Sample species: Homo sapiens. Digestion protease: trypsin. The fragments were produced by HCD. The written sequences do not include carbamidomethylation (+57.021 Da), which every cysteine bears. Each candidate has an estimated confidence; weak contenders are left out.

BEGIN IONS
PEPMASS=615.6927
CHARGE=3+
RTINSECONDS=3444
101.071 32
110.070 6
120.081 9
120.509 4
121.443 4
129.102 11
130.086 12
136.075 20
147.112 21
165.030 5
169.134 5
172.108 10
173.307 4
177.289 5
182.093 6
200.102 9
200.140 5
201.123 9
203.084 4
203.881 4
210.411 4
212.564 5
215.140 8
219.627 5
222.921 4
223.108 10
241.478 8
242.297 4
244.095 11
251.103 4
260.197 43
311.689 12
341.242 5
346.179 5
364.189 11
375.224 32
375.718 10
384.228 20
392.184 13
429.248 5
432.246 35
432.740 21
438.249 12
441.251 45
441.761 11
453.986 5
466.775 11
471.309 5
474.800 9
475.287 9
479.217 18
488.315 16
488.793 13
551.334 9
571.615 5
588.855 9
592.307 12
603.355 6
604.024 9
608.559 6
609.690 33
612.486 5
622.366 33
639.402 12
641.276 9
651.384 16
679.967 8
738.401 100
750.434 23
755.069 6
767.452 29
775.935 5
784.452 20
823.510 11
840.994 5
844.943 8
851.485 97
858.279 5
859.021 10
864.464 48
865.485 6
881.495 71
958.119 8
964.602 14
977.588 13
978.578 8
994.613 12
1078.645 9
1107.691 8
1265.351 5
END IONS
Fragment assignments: 147.112 = y1 +K, 260.197 = y2 +L, 375.224 = y3 +D, 488.315 = y4 +L, 738.401 = y6 +SY, 851.485 = y7 +L, 200.102 = b2 +QA, 639.402 = b6, 767.452 = b7 +Q, 384.228 = b7²⁺, 881.495 = b8 +N, 441.251 = b8²⁺, 129.102 = y1-H2O, 130.086 = y1-NH3, 182.093 = b2-H2O, 438.249 = b4-NH3, 219.627 = b4-NH3²⁺, 551.334 = b5-NH3, 622.366 = b6-NH3, 311.689 = b6-NH3²⁺, 750.434 = b7-NH3, 375.718 = b7-NH3²⁺, 864.464 = b8-NH3, 432.246 = b8-H2O²⁺, 432.740 = b8-NH3²⁺, 488.793 = b9-H2O²⁺, 588.855 = b11-H2O²⁺, 101.071 = a1, 172.108 = a2, 609.690 = prec-H2O³⁺, 201.123 = int(LS), 223.108 = int(SY-CO), 251.103 = int(SY), 364.189 = int(LSY), 392.184 = int(YLD), 479.217 = int(SYLD), 136.075 = Y immonium
Matches:
* QAVRLAQNILSYLDLK | 99%
Calculated mass: 1844.0520 Da
Error: +2.3 ppm
Intensity explained: 70%
Species: Homo sapiens
Observed mass: 1844.056 Da
Residues the ladder does not order: Q1-A2, V3-A6, S11-Y12